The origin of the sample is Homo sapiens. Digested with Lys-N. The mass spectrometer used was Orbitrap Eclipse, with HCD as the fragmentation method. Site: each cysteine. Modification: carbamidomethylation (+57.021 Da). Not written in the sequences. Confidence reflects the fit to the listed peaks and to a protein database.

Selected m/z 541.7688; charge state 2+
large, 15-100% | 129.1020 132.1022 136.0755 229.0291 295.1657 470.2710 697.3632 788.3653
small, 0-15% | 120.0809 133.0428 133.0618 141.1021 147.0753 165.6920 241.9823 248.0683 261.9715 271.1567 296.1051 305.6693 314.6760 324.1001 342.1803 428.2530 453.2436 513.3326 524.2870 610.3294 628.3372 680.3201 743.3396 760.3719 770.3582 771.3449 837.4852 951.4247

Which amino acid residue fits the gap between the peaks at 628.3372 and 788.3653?
It works out to 160.0281, which fits cysteine (C) with carbamidomethylation (residue mass 160.0306).

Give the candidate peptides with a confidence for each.
KNNLASCYL (secure, 99%)

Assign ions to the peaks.
y1 = 132.10 | imm C(cam) = 133.04 | imm Y = 136.08 | SC internal = 248.07 | b5^2+ = 271.16 | y2 = 295.17 | CY-CO internal = 296.11 | b6-H2O^2+ = 305.67 | b6^2+ = 314.68 | CY internal = 324.10 | b4-NH3 = 453.24 | b4 = 470.27 | b5-NH3 = 524.29 | b6-H2O = 610.33 | b6 = 628.34 | a7 = 760.37 | b7-H2O = 770.36 | b7-NH3 = 771.34 | b7 = 788.37 | b8 = 951.42

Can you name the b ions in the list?
b4, b5, b6, b7 and b8.

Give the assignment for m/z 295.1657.
The annotation at m/z 295.1657 is y2, which stands for the last 2 residues (YL), charge 1+.

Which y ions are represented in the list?
y1 and y2.